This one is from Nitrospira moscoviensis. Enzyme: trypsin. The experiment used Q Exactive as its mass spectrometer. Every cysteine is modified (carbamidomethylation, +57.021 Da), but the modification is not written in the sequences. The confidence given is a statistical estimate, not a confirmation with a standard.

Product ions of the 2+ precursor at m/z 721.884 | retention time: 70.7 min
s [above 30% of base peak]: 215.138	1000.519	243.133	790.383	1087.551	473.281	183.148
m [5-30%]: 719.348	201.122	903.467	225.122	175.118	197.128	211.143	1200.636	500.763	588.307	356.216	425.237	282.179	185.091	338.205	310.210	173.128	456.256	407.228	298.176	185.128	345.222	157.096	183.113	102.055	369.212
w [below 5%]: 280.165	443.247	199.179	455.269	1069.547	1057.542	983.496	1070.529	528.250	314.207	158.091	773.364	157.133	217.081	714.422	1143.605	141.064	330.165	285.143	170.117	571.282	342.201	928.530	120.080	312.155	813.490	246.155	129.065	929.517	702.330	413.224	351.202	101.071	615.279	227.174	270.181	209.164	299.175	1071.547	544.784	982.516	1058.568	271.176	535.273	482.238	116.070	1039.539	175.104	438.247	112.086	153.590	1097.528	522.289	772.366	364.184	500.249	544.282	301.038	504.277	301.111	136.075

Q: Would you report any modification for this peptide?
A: No, nothing to report.

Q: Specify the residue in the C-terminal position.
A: Arginine (R).

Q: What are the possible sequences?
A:
- ELISPIAMDQGLR (confident, 99%)

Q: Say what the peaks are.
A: 101.071 imm(Q), 102.055 a1, 112.086 imm(R-NH3), 157.096 internal SP-CO, 157.133 internal IA-CO, 158.091 y1-NH3, 173.128 internal IS-CO, 175.118 y1, 183.113 internal IS-H2O, 183.148 internal PI-CO, 185.091 internal SP, 185.128 internal IA, 199.179 internal LI-CO, 201.122 internal IS, 211.143 internal PI, 215.138 a2, 225.122 b2-H2O, 227.174 internal LI, 243.133 b2, 271.176 y2-NH3, 280.165 internal ISP-H2O, 282.179 internal PIA, 298.176 internal ISP, 301.111 internal DQG, 314.207 internal LIS, 338.205 b3-H2O, 345.222 y3, 356.216 b3, 369.212 internal SPIA, 425.237 b4-H2O, 443.247 b4, 455.269 y4-H2O, 456.256 y4-NH3, 473.281 y4, 500.763 y9²⁺, 522.289 b5-H2O, 528.250 internal PIAMD, 535.273 y10-H2O²⁺, 544.282 y10²⁺, 544.784 y10²⁺+i, 571.282 y5-NH3, 588.307 y5, 719.348 y6, 772.366 y7-H2O, 773.364 y7-NH3, 790.383 y7, 903.467 y8, 982.516 y9-H2O, 983.496 y9-NH3, 1000.519 y9, 1069.547 y10-H2O, 1070.529 y10-NH3, 1087.551 y10, 1200.636 y11

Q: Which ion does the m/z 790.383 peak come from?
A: The ion y7 gives the peak at m/z 790.383; it corresponds to the last 7 residues (AMDQGLR), charge 1+.